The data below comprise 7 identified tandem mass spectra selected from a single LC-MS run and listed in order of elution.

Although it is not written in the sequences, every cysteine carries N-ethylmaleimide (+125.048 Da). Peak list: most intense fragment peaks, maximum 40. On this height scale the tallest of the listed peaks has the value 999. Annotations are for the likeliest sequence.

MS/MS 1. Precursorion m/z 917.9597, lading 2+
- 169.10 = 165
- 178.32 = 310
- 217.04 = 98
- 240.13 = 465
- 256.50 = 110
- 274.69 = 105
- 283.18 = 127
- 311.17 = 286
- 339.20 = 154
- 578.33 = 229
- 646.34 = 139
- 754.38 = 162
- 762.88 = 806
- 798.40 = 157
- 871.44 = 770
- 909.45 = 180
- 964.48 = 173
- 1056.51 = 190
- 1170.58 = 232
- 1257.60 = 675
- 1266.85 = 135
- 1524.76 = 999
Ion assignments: 646.34 (y5), 871.44 (y7), 1056.51 (y9), 1170.58 (y10), 1257.60 (y11), 1524.76 (y14), 762.88 (y14^2+), 798.40 (y15^2+), 169.10 (b2), 240.13 (b3), 311.17 (b4), 578.33 (b7), 964.48 (b11), 754.38 (y14-17^2+), 283.18 (a4), 909.45 (precursor-17^2+), 339.20 (internal APAV)
Best candidate: APAAPAVSNGQPQSQQQR
Confidence: good, 90%
Close rivals: -
Precursor error: -1.8 ppm; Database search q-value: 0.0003; Measured neutral mass: 1833.905 Da; Order taken from the database: A1-P2, P5-V7, G10-Q11, P12-Q13, S14-R18

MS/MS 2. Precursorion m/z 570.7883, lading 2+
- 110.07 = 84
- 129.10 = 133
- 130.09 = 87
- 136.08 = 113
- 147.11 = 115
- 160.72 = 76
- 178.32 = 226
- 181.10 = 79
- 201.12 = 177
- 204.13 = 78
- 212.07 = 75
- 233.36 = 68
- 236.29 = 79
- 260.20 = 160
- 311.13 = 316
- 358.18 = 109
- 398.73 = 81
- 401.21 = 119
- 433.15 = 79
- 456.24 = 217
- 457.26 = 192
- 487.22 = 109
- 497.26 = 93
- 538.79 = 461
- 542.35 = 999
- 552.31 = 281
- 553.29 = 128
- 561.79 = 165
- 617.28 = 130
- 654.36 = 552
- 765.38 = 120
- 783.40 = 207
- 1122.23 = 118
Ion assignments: 147.11 (y1), 204.13 (y2), 654.36 (y8), 783.40 (y9), 358.18 (b3), 487.22 (b4), 129.10 (y1-18), 130.09 (y1-17), 765.38 (y9-18), 181.10 (b2-64), 538.79 (precursor-64^2+), 561.79 (precursor-18^2+)
Best candidate: M[Oxidation]PIEPPAGAGGK
Confidence: good, 90%
Close rivals: -
Precursor error: -2.1 ppm; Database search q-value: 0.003; Measured neutral mass: 1139.562 Da; Order taken from the database: M1-I3, P5-G10

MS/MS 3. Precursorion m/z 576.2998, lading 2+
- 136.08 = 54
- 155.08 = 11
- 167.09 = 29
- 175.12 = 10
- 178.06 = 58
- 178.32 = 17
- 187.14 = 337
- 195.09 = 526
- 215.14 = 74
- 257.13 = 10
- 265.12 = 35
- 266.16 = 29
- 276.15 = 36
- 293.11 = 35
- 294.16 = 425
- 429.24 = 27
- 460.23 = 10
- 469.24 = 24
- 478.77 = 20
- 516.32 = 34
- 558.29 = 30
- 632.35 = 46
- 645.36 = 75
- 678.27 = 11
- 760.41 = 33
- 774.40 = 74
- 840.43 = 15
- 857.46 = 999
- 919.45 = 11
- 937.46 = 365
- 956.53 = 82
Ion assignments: 516.32 (y5), 645.36 (y6), 774.40 (y7), 937.46 (y8), 469.24 (y8^2+), 215.14 (b2), 919.45 (y8-18), 460.23 (y8-18^2+), 187.14 (a2), 257.13 (internal GAQ), 136.08 (Imm-Y)
Best candidate: TIYEEGAQIK
Confidence: good, 90%
Close rivals: -
Precursor error: -1.7 ppm; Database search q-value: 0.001; Measured neutral mass: 1150.585 Da; Order taken from the database: T1-I2, G6-K10
Another precursor seems to contribute: GHVPGAPGGFVR [z=2] - 175.12 (y1), 195.09 (b2), 294.16 (b3), 632.35 (y6), 760.41 (y8), 857.46 (y9), 956.53 (y10)

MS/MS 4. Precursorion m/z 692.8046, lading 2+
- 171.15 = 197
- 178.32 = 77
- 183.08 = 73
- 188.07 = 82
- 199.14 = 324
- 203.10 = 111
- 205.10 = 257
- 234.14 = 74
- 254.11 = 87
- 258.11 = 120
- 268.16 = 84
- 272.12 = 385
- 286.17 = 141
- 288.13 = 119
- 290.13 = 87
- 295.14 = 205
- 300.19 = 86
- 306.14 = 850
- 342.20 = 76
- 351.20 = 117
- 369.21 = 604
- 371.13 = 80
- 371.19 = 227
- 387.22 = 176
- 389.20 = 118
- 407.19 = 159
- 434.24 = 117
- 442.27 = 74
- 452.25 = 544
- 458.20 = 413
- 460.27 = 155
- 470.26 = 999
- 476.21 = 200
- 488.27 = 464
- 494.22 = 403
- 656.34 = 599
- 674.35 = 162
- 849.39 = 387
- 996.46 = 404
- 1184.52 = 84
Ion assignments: 234.14 (y2), 849.39 (y9), 996.46 (y10), 1184.52 (y12), 258.11 (b3), 183.08 (b2-18), 371.13 (b4-18)
Best candidate: EAGMFGDDAASVSK
Confidence: good, 90%
Close rivals: -
Precursor error: -2.2 ppm; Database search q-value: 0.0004; Measured neutral mass: 1383.595 Da; Order taken from the database: E1-A2, G6-V12, S13-K14

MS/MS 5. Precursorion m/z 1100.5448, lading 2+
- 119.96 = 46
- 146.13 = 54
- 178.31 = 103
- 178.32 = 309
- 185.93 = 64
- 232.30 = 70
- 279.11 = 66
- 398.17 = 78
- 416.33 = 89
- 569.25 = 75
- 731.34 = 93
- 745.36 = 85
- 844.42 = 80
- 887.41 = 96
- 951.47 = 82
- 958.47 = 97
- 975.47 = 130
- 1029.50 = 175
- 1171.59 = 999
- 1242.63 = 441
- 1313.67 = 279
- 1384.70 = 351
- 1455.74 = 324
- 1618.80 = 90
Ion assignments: 975.47 (y11), 1171.59 (y13), 1242.63 (y14), 1313.67 (y15), 1384.70 (y16), 1455.74 (y17), 1618.80 (y18), 951.47 (y21^2+), 745.36 (b7), 887.41 (b9), 958.47 (b10), 1029.50 (b11), 398.17 (internal ANPD)
Best candidate: LANPDAYAAAAPVAAAGGAAEETK
Confidence: good, 90%
Close rivals: -
Precursor error: -2.6 ppm; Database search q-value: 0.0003; Measured neutral mass: 2199.075 Da; Order taken from the database: L1-N3, P4-A6, P12-V13, A14-K24

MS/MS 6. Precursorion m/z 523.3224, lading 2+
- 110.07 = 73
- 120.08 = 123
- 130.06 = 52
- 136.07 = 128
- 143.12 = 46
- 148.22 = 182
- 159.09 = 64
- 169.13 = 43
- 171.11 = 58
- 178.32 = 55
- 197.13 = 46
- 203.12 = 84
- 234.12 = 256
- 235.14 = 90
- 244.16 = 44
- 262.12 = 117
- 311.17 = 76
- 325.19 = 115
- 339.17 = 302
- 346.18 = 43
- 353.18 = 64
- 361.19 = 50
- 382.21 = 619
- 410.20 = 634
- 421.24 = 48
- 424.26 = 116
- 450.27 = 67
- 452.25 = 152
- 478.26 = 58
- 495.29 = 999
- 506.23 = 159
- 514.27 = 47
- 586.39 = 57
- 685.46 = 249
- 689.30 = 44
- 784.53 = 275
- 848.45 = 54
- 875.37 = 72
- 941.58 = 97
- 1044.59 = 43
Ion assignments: 586.39 (y5), 685.46 (y6), 784.53 (y7), 262.12 (b2), 361.19 (b3), 234.12 (a2), 120.08 (Imm-F)
Best candidate: NFVVQVIVK
Confidence: good, 90%
Close rivals: -
Precursor error: -2.8 ppm; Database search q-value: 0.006; Measured neutral mass: 1044.630 Da; Order taken from the database: N1-F2, Q5-K9

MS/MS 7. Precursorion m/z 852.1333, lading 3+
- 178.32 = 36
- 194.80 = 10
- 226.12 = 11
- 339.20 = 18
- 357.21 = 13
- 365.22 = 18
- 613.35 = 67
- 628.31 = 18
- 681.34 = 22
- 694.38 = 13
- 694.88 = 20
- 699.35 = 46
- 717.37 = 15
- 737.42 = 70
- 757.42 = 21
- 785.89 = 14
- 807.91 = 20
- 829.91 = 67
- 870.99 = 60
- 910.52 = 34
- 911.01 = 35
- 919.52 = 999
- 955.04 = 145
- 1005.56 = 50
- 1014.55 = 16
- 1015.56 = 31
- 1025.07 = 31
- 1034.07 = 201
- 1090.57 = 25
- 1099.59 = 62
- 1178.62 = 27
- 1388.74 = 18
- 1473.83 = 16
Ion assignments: 1473.83 (y16), 737.42 (y16^2+), 870.99 (y19^2+), 919.52 (y20^2+), 955.04 (y21^2+), 1005.56 (y22^2+), 1034.07 (y23^2+), 1099.59 (y24^2+), 357.21 (b4), 1178.62 (b13), 910.52 (y20-18^2+), 911.01 (y20-17^2+), 226.12 (b3-18), 339.20 (b4-18), 628.31 (b7-18), 699.35 (b8-18), 365.22 (internal PPAV)
Best candidate: AATLMGTAPPAVPGVPGGAPVRPGLGSR
Confidence: good, 90%
Close rivals: -
Precursor error: -2.7 ppm; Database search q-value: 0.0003; Measured neutral mass: 2553.378 Da; Order taken from the database: A1-L4, P10-V12, G14-R28

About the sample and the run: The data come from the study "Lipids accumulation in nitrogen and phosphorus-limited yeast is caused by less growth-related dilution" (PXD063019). Organisms in this study: Yarrowia lipolytica and Rhodotorula toruloides. Sample details: strain: IFO0880; material: cells; method: label-free data-dependent acquisition, Orbitrap Fusion Lumos. Proteolysis was carried out with trypsin. Ion dissociation was performed by HCD.